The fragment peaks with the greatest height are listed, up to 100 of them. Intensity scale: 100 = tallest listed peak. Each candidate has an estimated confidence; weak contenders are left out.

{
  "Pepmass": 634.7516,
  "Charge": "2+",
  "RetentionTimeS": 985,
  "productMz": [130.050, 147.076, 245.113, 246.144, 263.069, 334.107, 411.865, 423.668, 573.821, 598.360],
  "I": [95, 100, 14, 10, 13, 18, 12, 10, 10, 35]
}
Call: M(ox)DASQEETDVQ [80%]
Neutral mass: 1267.489 Da
Matched peaks:
130.050  y_1-NH3
147.076  y_1
246.144  y_2
263.069  b_2
334.107  b_3

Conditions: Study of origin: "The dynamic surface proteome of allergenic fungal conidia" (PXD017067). Sample details: material: resting conidia. Protease for the digest: trypsin. Instrument: Q Exactive.